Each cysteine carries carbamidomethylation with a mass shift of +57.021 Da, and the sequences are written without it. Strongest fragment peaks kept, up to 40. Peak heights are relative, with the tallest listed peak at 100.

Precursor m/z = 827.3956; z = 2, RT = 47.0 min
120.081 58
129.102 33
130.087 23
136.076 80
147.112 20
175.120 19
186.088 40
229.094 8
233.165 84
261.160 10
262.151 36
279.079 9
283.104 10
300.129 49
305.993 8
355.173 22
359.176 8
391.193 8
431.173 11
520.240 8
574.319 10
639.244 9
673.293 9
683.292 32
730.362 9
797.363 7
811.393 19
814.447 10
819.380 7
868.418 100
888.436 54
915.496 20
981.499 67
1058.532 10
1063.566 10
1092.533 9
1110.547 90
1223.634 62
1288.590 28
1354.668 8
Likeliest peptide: ANNMLEIGKYEESR (confidence 99%)
Calculated monoisotopic mass: 1652.7828 Da | Share of listed intensity explained: 60% | Cleavages seen: 12 of 13 | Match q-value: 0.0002 | Protein match: Transcriptional regulator, TPR family (CD630_36680, Q181S0) | Protein positions: 243-256 | Order not fixed by the main ion series: A1-N2
Ions assigned: 175.120 -> y1; 262.151 -> y2; 391.193 -> y3; 520.240 -> y4; 683.292 -> y5; 811.393 -> y6; 868.418 -> y7; 981.499 -> y8; 1110.547 -> y9; 1223.634 -> y10; 1354.668 -> y11; 186.088 -> b2; 300.129 -> b3; 431.173 -> b4; 673.293 -> b6; 1092.533 -> y9-18; 283.104 -> b3-17; 229.094 -> NN internal; 359.176 -> NML internal; 136.076 -> imm. Y

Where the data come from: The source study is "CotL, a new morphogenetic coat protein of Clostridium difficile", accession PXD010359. The specimen is from Clostridioides difficile 630. Recorded for this sample: strain: 630; material: spores; extract: total spore proteins, urea 8 M. Protein cleavage by trypsin. The measurements used Q Exactive HF as the mass spectrometer and HCD for fragmentation.